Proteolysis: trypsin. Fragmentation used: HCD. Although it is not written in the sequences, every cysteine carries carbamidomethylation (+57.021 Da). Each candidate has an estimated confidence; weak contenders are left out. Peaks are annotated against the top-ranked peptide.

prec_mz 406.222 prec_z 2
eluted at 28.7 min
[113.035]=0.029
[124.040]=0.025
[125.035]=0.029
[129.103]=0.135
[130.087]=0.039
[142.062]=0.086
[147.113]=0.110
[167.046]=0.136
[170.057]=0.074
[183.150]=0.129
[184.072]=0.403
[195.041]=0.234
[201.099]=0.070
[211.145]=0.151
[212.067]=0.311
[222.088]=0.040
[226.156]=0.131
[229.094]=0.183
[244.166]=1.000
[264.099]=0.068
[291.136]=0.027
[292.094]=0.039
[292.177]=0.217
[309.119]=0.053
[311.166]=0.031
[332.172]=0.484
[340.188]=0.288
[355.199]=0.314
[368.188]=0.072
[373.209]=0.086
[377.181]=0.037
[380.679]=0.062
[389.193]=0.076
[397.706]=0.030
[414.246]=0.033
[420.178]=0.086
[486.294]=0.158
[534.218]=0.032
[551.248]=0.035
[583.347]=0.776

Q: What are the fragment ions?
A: 147.113 (y_1+); 244.166 (y_2+); 373.209 (y_3+); 486.294 (y_4+); 583.347 (y_5+); 292.177 (y_5++); 229.094 (b_2+); 129.103 (y_1-H2O+); 130.087 (y_1-NH3+); 226.156 (y_2-H2O+); 355.199 (y_3-H2O+); 212.067 (b_2-NH3+); 309.119 (b_3-NH3+); 551.248 (b_5-NH3+); 201.099 (a_2+); 397.706 (p-NH3++); 183.150 (PL-CO internal); 211.145 (PL internal); 340.188 (PLE internal)

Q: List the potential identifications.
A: NNPLEPK
Confidence: secure, 99%

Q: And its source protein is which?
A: Leukocyte immunoglobulin-like receptor subfamily A member 6 (LILRA6, Q6PI73), residues 72 to 78 (not unique: other genes encoding it, 1).

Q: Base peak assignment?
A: That peak, m/z 244.166, is y_2+: the last 2 residues (PK), charge 1+.